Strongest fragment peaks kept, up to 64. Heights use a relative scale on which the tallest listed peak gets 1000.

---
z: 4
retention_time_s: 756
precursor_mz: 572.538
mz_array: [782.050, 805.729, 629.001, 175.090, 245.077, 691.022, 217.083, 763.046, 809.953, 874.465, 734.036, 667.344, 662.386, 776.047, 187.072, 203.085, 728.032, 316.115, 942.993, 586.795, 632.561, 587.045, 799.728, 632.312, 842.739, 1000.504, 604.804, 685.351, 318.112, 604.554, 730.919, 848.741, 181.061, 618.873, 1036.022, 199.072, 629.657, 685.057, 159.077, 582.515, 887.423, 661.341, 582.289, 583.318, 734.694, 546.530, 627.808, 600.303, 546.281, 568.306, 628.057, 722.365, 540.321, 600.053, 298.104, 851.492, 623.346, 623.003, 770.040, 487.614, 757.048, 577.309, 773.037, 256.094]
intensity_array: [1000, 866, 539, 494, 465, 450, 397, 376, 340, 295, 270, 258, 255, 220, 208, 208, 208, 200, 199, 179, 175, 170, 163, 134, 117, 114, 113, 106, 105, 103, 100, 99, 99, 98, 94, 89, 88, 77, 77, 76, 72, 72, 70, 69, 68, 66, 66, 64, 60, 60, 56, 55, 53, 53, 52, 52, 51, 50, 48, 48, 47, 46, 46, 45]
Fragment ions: 199.072 [b2-H2O], 217.083 [b2], 298.104 [internal EAD-H2O], 316.115 [internal EAD], 487.614 [y13+++], 583.318 [y16+++], 618.873 [y11++], 629.001 [y17+++], 662.386 [y12++], 667.344 [y18+++], 691.022 [y19+++], 730.919 [y13++], 734.036 [y20+++], 763.046 [precursor+++], 809.953 [y15++], 851.492 [y8], 874.465 [y16++], 942.993 [y17++], 1000.504 [y18++], 1036.022 [y19++]
Possible peptides:
* SEADHEGTHSTKRGHAKSRPV | 0.99
PTMs: none
Chemical formula: C93H151N35O33
Monoisotopic mass: 2286.1214 Da
Matched intensity: 39%
Backbone bonds with an ion: 10 of 20
Protein: Fibrinogen alpha chain (FGA, P02671)
Protein's organism: Homo sapiens
Precursor neutral mass: 2286.123 Da

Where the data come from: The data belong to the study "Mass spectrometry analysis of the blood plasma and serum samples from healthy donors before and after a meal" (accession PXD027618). Sample source (organism): Homo sapiens. Sample conditions: material: blood serum; clinical group: healthy; extract: endogenous peptides (below 10 kDa ultrafiltrate, C18 desalted). Data were acquired on peptides that had not been treated with a protease. MS used: Q Exactive HF.